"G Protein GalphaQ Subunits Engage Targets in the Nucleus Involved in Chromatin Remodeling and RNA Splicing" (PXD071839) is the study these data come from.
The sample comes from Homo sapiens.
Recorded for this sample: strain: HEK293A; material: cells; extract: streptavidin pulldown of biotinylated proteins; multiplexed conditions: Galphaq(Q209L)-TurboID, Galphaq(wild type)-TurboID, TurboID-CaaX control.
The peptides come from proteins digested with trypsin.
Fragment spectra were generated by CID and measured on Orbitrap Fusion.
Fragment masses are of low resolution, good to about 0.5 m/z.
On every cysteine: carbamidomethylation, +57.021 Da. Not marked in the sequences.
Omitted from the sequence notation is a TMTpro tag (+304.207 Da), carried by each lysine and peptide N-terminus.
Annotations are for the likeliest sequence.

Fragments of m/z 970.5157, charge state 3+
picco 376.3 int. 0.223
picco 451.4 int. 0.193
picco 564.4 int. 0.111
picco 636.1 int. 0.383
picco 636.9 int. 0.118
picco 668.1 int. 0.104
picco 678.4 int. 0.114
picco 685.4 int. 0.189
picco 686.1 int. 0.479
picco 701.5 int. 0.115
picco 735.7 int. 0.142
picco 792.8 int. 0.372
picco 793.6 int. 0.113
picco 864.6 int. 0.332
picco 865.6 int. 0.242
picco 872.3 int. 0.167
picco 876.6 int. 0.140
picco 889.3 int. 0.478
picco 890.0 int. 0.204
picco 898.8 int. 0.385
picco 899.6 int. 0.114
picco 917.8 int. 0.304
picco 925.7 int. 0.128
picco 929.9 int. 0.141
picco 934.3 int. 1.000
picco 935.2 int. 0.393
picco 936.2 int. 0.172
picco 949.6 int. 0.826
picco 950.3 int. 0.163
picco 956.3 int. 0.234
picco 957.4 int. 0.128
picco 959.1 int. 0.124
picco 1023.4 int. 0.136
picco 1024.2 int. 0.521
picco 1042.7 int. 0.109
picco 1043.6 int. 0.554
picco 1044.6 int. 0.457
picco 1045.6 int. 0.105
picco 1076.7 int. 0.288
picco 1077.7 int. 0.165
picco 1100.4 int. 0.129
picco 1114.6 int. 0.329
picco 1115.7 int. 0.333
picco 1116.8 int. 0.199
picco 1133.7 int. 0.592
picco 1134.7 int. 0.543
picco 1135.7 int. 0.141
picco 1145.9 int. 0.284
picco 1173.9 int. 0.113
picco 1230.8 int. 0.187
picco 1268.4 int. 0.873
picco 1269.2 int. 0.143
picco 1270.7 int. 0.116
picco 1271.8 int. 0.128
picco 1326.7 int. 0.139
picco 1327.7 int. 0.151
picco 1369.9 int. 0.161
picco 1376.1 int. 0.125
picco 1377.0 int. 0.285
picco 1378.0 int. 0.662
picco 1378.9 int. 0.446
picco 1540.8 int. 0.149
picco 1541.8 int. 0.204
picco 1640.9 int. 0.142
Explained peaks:
451.4	y1 +K
564.4	y2 +L
678.4	y3 +N
864.6	y4 +W
1076.7	y6 +PD
1133.7	y7 +G
1270.7	y8 +H
636.1	y8²⁺
1369.9	y9 +V
685.4	y9²⁺
792.8	y11²⁺ +VD
898.8	y13²⁺ +PD
934.3	y14²⁺ +A
376.3	b1 +A
701.5	b4 +PEV
1043.6	b7 +N[Deamidated]LN
1114.6	b8 +A
1326.7	b10 +PD
1540.8	b12 +VD
889.3	b14²⁺ +VH
917.8	b15²⁺ +G
1173.9	b19²⁺
1115.7	y7-H2O
1044.6	b7 isotope
1077.7	y6 isotope
Peptide: APEVN[Deamidated]LNAPDVDVHGPDWNLK
ID confidence: 55%
Other contenders: APEVNLN[Deamidated]APDVDVHGPDWNLK 40%
Species: Homo sapiens; Measured neutral mass: 2908.525 Da